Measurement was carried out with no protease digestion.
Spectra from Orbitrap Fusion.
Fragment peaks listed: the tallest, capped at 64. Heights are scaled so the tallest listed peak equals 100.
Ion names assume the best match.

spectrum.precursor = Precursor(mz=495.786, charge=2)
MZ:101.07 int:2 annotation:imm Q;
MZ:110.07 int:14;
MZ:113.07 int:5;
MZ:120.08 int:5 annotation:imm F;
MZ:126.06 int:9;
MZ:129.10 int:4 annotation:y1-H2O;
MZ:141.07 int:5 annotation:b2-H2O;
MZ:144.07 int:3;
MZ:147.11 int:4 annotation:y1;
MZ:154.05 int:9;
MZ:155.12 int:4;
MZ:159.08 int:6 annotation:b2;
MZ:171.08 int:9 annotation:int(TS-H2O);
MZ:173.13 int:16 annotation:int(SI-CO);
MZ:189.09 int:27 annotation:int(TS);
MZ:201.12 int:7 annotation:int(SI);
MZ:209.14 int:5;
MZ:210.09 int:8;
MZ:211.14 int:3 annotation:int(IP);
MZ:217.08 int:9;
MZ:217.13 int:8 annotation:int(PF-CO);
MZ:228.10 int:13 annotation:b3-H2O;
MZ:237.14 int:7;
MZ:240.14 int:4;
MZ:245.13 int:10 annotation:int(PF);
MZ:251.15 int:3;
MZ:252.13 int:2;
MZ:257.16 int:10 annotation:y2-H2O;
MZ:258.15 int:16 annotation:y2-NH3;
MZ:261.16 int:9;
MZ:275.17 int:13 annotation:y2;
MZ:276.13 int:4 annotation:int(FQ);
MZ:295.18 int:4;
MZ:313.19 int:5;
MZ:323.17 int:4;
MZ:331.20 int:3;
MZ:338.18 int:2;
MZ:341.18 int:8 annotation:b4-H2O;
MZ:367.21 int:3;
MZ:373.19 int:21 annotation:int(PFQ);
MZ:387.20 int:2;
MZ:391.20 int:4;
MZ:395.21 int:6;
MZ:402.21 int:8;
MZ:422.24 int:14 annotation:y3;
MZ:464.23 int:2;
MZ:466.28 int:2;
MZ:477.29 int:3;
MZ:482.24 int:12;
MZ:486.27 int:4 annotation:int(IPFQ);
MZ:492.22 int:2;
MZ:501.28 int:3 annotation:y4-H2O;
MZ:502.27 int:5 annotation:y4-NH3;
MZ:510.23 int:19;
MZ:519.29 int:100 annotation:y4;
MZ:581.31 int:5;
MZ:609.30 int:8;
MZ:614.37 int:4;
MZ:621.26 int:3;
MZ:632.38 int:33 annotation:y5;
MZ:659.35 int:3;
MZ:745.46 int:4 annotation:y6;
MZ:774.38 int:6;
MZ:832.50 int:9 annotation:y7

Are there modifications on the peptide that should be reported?
None to report.

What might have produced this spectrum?
GTSIIPFQK
Chance of being right: 0.99

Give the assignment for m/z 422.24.
m/z 422.24 is due to y3, that is, the last 3 residues (FQK), charge 1+.

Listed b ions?
b2.

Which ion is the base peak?
That's y4 at m/z 519.29, in other words the last 4 residues (PFQK), charge 1+.